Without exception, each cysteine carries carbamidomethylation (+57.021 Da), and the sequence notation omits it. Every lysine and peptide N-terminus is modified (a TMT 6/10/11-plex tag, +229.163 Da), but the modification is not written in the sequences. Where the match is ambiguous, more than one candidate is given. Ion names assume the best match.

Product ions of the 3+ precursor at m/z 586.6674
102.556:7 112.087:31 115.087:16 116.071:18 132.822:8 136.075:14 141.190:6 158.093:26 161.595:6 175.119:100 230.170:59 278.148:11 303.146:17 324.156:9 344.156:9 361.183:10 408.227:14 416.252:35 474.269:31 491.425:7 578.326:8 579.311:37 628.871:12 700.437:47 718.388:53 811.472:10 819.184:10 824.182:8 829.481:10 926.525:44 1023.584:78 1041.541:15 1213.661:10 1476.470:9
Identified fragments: 175.119 is y1; 1023.584 is y9; 230.170 is tag ion; 718.388 is b3-NH3; 700.437 is y6; 926.525 is y8; 579.311 is b2; 416.252 is b1; 474.269 is y4; 112.087 is Imm-R-NH3; 158.093 is y1-NH3; 1041.541 is b6-NH3; 408.227 is b4-NH3++; 136.075 is Imm-Y; 811.472 is y7-H2O; 829.481 is y7; 361.183 is y3; 324.156 is int. PPE; 344.156 is y3-NH3
Sequences that fit:
  WYRPPELLLGER (99%)
Modified residues: only the fixed ones; Mass error: -1.3 ppm; Share of listed intensity explained: 80%; Source protein: Cyclin-dependent kinase 9 (CDK9, P50750); Location: 193-204; Observed mass: 1756.980 Da; Peptide ends: one end was not made by the enzyme

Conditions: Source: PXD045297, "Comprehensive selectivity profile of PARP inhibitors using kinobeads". Source organism: Homo sapiens. Experimental condition: material: lysate mix of HEK293, K-562, HepG2 cells and placenta; method: kinobeads pull-down, TMT labelled. The protease used was trypsin.